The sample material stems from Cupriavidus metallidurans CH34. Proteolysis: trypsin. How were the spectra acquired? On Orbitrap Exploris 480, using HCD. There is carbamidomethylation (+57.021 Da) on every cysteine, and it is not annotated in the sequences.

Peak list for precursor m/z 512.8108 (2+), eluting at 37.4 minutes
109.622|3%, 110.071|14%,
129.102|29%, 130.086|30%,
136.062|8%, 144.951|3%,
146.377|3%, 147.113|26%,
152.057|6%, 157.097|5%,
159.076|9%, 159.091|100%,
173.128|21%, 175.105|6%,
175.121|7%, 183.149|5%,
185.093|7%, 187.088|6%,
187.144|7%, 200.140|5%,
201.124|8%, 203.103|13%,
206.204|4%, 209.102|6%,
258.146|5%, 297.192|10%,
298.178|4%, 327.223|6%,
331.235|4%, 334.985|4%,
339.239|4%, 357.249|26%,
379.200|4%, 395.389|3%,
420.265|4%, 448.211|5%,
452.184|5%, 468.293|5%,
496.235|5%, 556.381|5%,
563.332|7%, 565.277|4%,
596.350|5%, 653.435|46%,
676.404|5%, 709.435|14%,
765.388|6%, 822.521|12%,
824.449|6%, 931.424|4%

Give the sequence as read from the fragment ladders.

The precursor has m/z 512.8108 and charge 2+, which gives a neutral mass of 1023.607 Da.

Reading from the C-terminal end, the y series starts at water plus a proton (19.018):
y1 147.113: +128.095 = K
y3 331.235: +184.122 = a gap that may be A + L/I (this step gives no order)
y4 468.293: +137.058 = H
y5 596.350: +128.057 = Q
y6 709.435: +113.085 = L/I
y7 822.521: +113.086 = L/I
Spacing between the final y ion and MH+: 202.09 = a gap that may be A + M, or T + T (this step gives no order)

Result: {202.09}LLQH{184.122}K, incomplete where a mass is shown. I and L are not distinguished.

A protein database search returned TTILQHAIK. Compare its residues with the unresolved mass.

The gap of 202.09 is TT, calculated 202.095.
The gap of 184.122 is AI, calculated 184.121.
The peptide's calculated mass is 1023.608 Da.

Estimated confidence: firm
Fragment annotation: 110.071 imm. H, 129.102 y1-H2O, 130.086 y1-NH3, 147.113 y1, 175.105 a2, 185.093 b2-H2O, 203.103 b2, 298.178 b3-H2O, 331.235 y3, 468.293 y4, 596.350 y5, 709.435 y6, 822.521 y7